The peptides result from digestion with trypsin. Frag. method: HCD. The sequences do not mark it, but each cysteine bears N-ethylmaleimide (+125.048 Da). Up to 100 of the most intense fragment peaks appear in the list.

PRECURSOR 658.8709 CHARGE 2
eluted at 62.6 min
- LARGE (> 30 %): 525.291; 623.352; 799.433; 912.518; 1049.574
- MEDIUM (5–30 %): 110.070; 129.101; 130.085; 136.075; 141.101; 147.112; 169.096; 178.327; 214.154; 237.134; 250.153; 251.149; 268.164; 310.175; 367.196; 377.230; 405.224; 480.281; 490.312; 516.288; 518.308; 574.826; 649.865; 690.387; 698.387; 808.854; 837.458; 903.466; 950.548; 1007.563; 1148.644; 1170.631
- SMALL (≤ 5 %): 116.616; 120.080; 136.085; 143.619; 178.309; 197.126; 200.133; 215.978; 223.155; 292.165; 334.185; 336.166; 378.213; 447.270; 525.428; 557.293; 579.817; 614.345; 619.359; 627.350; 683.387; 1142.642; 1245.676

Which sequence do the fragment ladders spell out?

At charge 2+, a precursor m/z of 658.8709 gives a neutral mass of 1315.727 Da.

With water plus a proton (19.018) as the starting point, the y ladder from the C-terminus reads:
y1 147.112: +128.094 = K
y2 310.175: +163.063 = Y
y3 367.196: +57.021 = G
y4 480.281: +113.085 = L/I
y5 627.350: +147.069 = F
y6 698.387: +71.037 = A
y7 799.433: +101.046 = T
y8 912.518: +113.085 = L/I
y9 1049.574: +137.056 = H
y10 1148.644: +99.070 = V
Subtracting the last y ion from MH+: 168.09 = a gap that fits A + P (order open)

Beginning at a proton (1.007), read the b ions from the N-terminus:
b2 169.096: +168.089 = a gap that fits A + P (order open)
b3 268.164: +99.068 = V
b4 405.224: +137.060 = H
b5 518.308: +113.084 = L/I
b6 619.359: +101.051 = T
b7 690.387: +71.028 = A
b8 837.458: +147.071 = F
b9 950.548: +113.090 = L/I
b10 1007.563: +57.015 = G
b11 1170.631: +163.068 = Y
Last b -> MH+ - H2O (whole peptide): 128.09 = K

What the steps support is [168.089]VHLTAFLGYK; they leave the rest open. Each L may be isoleucine.

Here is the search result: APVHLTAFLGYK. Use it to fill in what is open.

Gap 168.089 -> AP (168.090)
Calculated mass 1315.729 Da; observed 1315.727 Da.

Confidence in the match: very strong
Fragment matches:
110.07 imm H
120.08 imm F
129.10 y1-H2O
130.09 y1-NH3
136.08 imm Y
141.10 a2
147.11 y1
169.10 b2
197.13 int(PV)
223.16 int(HL-CO)
237.13 int(VH)
250.15 b3-H2O
251.15 int(HL)
268.16 b3
292.17 y2-H2O
310.18 y2
334.19 int(PVH)
367.20 y3
377.23 a4
405.22 b4
447.27 int(PVHL)
480.28 y4
490.31 a5
516.29 y9-H2O²⁺
518.31 b5
525.29 y9²⁺
574.83 y10²⁺
614.35 y11-H2O²⁺
619.36 b6
623.35 y11²⁺
627.35 y5
649.87 p-H2O²⁺
690.39 b7
698.39 y6
799.43 y7
837.46 b8
912.52 y8
950.55 b9
1007.56 b10
1049.57 y9
1148.64 y10
1170.63 b11